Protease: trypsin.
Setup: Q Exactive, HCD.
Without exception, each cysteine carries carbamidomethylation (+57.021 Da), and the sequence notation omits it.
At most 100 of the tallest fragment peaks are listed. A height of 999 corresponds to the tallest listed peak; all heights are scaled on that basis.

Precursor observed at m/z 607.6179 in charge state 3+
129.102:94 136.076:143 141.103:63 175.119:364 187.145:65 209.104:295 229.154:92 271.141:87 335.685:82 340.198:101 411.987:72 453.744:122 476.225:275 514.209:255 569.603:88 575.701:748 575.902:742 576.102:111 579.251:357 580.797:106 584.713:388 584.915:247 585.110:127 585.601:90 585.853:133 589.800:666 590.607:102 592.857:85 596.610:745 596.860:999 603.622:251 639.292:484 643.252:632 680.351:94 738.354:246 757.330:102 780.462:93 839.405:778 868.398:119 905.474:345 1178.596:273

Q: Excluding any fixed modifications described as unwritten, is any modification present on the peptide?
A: Yes, the peptide carries oxidation on M4 and a diglycine remnant of ubiquitin on K8.

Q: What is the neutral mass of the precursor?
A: Evaluating 3 × (m/z − 1.00728) gives 1819.832 Da.

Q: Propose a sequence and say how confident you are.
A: HASM[Oxidation]AEPK[GG]TVYWDR
How sure: almost certain, 99%

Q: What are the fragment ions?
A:
ion	m/z
y(6)	839.405
y(8)++	589.800
b(6)	643.252
y(4)	639.292
y(1)	175.119
b(6)-CH4SO	579.251
b(2)	209.104
y(3)	476.225
y(8)	1178.596
b(5)	514.209
y(5)	738.354
immonium Y	136.076
y(8)-H2O++	580.797
internal PK[GG]	340.198

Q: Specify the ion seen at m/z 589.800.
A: At m/z 589.800 the ion is y(8)++, which denotes the last 8 residues (PKTVYWDR), charge 2+.

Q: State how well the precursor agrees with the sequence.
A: From the calculated m/z, 607.6177, an error of +0.4 ppm follows.

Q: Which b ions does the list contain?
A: b2, b5 and b6.

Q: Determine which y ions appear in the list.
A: y1, y3, y4, y5, y6 and y8.